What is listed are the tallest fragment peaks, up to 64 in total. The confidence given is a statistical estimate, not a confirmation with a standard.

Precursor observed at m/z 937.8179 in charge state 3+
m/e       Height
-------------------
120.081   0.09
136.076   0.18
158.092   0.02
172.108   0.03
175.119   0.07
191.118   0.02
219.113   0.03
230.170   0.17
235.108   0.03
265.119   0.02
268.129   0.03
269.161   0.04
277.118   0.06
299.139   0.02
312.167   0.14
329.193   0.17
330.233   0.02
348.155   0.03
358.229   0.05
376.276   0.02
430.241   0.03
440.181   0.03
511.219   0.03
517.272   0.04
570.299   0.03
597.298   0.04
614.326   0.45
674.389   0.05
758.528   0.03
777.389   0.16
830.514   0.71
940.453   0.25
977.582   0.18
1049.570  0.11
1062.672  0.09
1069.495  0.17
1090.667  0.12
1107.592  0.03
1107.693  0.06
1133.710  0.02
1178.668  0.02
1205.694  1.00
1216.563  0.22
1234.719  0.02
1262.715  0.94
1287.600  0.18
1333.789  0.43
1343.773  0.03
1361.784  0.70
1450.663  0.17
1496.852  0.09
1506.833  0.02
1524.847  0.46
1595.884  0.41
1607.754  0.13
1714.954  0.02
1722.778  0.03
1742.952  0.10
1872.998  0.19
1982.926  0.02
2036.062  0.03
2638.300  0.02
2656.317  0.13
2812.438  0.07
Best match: [TMT6plex]-QK[TMT6plex]DFLDGVYAFEYYPSTPGR
Estimated probability: 99%
Modifications: a TMT 6/10/11-plex tag on the N-terminus and a TMT 6/10/11-plex tag on K2
Chemical formula: C126[13C]8H193N27[15N]2O37
Calculated mass: 2810.4321 Da
Precursor mass error: -0.1 ppm
Intensity explained: 88%
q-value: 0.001
Protein: Filamin-B (FLNB, O75369)
Protein's organism: Homo sapiens
Fragment annotation:
* 120.081 = imm. F
* 136.076 = imm. Y
* 158.092 = y(1)-17
* 175.119 = y(1)
* 191.118 = internal-AF-28
* 219.113 = internal-AF
* 230.170 = tag ion
* 235.108 = internal-YA
* 277.118 = internal-FE
* 312.167 = y(3)-17
* 329.193 = y(3)
* 330.233 = a(1)
* 348.155 = internal-AFE
* 358.229 = b(1)
* 430.241 = y(4)
* 440.181 = internal-FEY
* 511.219 = internal-YAFE
* 517.272 = y(5)
* 597.298 = y(6)-17
* 614.326 = y(6)
* 777.389 = y(7)
* 830.514 = b(3)
* 940.453 = y(8)
* 977.582 = b(4)
* 1062.672 = a(5)
* 1069.495 = y(9)
* 1090.667 = b(5)
* 1205.694 = b(6)
* 1216.563 = y(10)
* 1234.719 = a(7)
* 1262.715 = b(7)
* 1287.600 = y(11)
* 1333.789 = a(8)
* 1343.773 = b(8)-18
* 1361.784 = b(8)
* 1450.663 = y(12)
* 1496.852 = a(9)
* 1506.833 = b(9)-18
* 1524.847 = b(9)
* 1595.884 = b(10)
* 1714.954 = a(11)
* 1742.952 = b(11)

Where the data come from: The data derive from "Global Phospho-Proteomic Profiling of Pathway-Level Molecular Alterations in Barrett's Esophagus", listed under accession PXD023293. The sample derives from Homo sapiens. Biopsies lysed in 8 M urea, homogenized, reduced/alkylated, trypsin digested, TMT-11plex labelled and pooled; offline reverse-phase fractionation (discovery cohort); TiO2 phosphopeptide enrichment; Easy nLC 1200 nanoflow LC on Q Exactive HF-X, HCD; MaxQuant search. The sample: material: esophageal biopsy; multiplexed: Barrett's esophagus, paired adjacent normal and non-Barrett's control biopsies. Enzyme: trypsin. MS instrument: Q Exactive HF-X. Where isotope peaks gave a fragment's charge, it was converted to its singly charged m/z.